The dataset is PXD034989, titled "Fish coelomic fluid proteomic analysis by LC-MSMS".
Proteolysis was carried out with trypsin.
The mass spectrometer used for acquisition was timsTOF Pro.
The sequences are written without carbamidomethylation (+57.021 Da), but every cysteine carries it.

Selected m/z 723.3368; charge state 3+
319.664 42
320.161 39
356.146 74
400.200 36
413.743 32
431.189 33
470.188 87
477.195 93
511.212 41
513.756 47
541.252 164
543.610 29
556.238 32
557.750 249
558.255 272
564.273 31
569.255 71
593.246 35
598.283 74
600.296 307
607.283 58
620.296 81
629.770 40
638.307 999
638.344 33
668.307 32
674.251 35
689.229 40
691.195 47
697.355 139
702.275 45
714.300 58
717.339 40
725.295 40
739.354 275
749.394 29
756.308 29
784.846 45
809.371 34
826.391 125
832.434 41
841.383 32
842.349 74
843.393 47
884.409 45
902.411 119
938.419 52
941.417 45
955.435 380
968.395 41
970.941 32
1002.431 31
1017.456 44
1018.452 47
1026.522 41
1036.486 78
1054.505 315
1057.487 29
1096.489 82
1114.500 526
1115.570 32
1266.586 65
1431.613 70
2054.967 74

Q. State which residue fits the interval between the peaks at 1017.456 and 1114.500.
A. Peak-to-peak difference 97.044; matches proline (P), residue mass 97.053.

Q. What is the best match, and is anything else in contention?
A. IDEKNPEEVPDYTPPCHK (prob. 99%)

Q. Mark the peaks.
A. 356.146 is int PEE | 470.188 is int NPEE | 477.195 is int PDYT | 541.252 is y4 | 557.750 is y9²⁺ | 558.255 is y9²⁺+i | 598.283 is y10-H2O²⁺ | 600.296 is b5 | 607.283 is y10²⁺ | 638.307 is y5 | 697.355 is b6 | 717.339 is parent-H2O³⁺ | 739.354 is y6 | 784.846 is y13²⁺ | 809.371 is b7-NH3 | 826.391 is b7 | 884.409 is y7-H2O | 902.411 is y7 | 938.419 is b8-NH3 | 955.435 is b8 | 1002.431 is b17-H2O²⁺ | 1017.456 is y8 | 1018.452 is y8+i | 1036.486 is b9-H2O | 1054.505 is b9 | 1096.489 is y9-H2O | 1114.500 is y9 | 1266.586 is b11

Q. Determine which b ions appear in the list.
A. b5, b6, b7, b8, b9 and b11.

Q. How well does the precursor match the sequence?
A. The theoretical value, m/z 723.3370, yields a relative error of -0.3 ppm.

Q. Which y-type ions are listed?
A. y4, y5, y6, y7, y8, y9, y10 and y13.